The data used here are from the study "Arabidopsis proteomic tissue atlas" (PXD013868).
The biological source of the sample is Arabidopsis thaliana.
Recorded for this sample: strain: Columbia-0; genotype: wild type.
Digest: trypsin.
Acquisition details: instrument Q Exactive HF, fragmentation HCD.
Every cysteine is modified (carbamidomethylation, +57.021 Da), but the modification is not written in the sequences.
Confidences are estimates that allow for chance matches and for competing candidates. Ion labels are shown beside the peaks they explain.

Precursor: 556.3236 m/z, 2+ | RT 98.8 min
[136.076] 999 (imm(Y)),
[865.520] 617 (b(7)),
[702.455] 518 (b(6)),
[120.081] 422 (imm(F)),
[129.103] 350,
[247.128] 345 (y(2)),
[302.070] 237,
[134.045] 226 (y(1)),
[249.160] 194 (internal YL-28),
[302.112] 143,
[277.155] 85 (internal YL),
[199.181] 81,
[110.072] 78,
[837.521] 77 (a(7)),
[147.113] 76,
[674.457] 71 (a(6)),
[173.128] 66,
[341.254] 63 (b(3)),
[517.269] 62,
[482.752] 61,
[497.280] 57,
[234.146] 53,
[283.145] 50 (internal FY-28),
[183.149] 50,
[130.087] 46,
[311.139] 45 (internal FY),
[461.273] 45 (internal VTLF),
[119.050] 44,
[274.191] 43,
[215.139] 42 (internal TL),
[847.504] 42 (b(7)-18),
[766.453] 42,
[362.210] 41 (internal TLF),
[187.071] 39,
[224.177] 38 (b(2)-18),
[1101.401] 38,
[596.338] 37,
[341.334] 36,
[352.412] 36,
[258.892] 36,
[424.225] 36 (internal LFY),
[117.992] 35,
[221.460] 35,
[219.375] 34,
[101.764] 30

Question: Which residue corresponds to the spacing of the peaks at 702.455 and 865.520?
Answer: For a gap of 163.065, the match is tyrosine (Y), with residue mass 163.063.

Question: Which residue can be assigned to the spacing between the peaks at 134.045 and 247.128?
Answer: The gap amounts to 113.083; the matching residue is leucine or isoleucine (L/I) at residue mass 113.084.

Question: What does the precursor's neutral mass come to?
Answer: 1110.633 Da, i.e. (m/z − 1.00728) × 2.

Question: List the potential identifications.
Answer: KIVTLFYLD
Est. probability: 99%
Not ruled out: none close

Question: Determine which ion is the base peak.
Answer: For m/z 136.076, the assignment is imm(Y): the immonium ion of tyrosine.

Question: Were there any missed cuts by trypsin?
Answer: Total missed: 1 (after K1).

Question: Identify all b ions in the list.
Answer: b3, b6 and b7.